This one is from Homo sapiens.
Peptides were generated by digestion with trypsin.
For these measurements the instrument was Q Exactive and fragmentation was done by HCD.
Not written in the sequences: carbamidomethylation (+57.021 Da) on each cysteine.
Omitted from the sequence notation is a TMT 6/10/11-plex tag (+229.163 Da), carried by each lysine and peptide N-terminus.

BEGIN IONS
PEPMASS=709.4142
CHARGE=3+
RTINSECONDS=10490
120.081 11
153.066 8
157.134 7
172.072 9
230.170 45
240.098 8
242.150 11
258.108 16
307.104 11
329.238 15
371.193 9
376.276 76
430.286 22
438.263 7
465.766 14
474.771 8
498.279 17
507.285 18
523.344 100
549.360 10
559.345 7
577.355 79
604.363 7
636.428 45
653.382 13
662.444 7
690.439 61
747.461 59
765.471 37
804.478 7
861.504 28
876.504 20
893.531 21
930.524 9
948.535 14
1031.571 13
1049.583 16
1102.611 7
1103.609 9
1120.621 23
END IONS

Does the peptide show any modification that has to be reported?
Modifications to report: none.

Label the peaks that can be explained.
y1 +K = 376.28, y2 +F = 523.34, y3 +L = 636.43, y4 +E = 765.47, y5 +Q = 893.53, b1 +V = 329.24, b2 +T = 430.29, b3 +F = 577.36, b4 +I = 690.44, b5 +G = 747.46, b6 +N = 861.50, b7 +S = 948.54, b8 +T = 1049.58, b9 +A = 1120.62, y5-NH3 = 876.50, y5-H2O²⁺ = 438.26, b3-H2O = 559.35, b7-H2O = 930.52, b8-H2O = 1031.57, b9-H2O = 1102.61, a3 = 549.36, a4 = 662.44, internal-GN = 172.07, internal-QE-H2O = 240.10, internal-IQ = 242.15, internal-QE = 258.11, internal-IQE = 371.19, Imm-F = 120.08, intact tag = 230.17, b9-H2O 13C = 1103.61

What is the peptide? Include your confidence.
{"VTFIGNSTAIQELFK": 0.99}